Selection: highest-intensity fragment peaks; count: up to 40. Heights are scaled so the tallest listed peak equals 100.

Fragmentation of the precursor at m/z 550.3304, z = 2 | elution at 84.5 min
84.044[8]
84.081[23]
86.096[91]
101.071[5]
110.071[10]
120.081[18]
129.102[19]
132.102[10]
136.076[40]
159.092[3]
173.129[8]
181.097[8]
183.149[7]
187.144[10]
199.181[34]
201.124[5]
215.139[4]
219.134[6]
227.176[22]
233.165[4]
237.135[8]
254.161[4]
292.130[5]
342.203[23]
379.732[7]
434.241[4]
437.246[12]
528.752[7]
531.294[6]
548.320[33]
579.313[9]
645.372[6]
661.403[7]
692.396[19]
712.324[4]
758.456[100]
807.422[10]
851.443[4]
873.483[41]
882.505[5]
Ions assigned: 86.096 is immonium L/I; 132.102 is y1; 136.076 is immonium Y; 199.181 is a2; 227.176 is b2; 254.161 is internal PR; 342.203 is b3; 379.732 is y6(2+); 434.241 is y3-NH3; 437.246 is y7(2+); 531.294 is y4-NH3; 548.320 is y4; 661.403 is y5; 758.456 is y6; 873.483 is y7
Proposed sequence: LLDPLPRYL, high
Bonds covered: 5 of 8
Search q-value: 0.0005
Source protein: Protein cramped-like (CRAMP1, Q96RY5)
Location: 557-565
Taxon: Homo sapiens
Precursor neutral mass: 1098.646 Da
Stretches of unproven order: P6-Y8

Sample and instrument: Derived from Homo sapiens. Sample details: run type: fraction series; strain: SK-N-MC expressing HLA-A*02:01; material: cells; health: Ewing sarcoma; treatment: interferon gamma; dose: 100 IU/mL; time: 24 h; extract: HLA class I peptides (bb7.2 immunoprecipitation); fraction: 3. Digestion protocol: none (no protease). Tandem mass spectra were obtained on Orbitrap Fusion by means of HCD fragmentation.